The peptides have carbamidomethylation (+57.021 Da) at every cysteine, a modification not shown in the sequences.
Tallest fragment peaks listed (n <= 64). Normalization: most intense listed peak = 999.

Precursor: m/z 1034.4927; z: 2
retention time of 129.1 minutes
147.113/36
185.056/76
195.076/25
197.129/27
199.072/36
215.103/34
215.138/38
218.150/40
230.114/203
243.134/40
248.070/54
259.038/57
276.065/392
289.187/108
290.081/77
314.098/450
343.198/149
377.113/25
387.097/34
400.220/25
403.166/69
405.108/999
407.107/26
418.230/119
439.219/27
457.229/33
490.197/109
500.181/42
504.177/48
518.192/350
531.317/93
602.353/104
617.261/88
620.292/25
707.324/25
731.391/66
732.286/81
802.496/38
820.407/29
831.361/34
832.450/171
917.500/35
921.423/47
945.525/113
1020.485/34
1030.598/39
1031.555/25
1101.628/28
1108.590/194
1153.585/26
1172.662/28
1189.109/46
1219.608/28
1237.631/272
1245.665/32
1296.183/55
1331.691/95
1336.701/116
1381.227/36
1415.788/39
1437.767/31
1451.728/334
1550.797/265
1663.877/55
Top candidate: DCEIVDVEYLTEALEAAK (almost certain)
Modifications: only the fixed ones; Calculated mass: 2066.9718 Da; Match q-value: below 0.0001; From protein: Glutathione S-transferase, C-terminal domain (Pden_3618, A1B841); Protein's organism: Paracoccus denitrificans; Order taken from the database: D1-C2
Interpreted peaks:
y1	147.113
y2	218.150
y3	289.187
y4	418.230
y5	531.317
y6	602.353
y7	731.391
y8	832.450
y9	945.525
y10	1108.590
y11	1237.631
y12	1336.701
y13	1451.728
y14	1550.797
y15	1663.877
b2	276.065
b3	405.108
b4	518.192
b5	617.261
b6	732.286
b7	831.361
y4-18	400.220
b3-18	387.097
b4-18	500.181
a2	248.070
a3	377.113
a4	490.197
int(LT-18)	197.129
int(VD)	215.103
int(LT)	215.138
int(EI)	243.134
int(CE)	290.081
int(CEI)	403.166
int(EIVD)	457.229
Probable co-eluting peptide: TQLVATLADEMGSDKKTAAAALDALSAVVSR (3+, m/z 1035.21): b2 230.114, b3 343.198, y9 917.500, y11 1101.628, y12 1172.662, y15 1415.788

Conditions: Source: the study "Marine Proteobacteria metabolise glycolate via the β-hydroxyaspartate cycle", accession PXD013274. The material is from Paracoccus denitrificans PD1222. Sample conditions: strain: PD1222; material: cells; time: mid-exponential phase; extract: SDS lysate, tryptic peptides (SP3). Proteins were digested with trypsin. Instrument of acquisition: Q Exactive.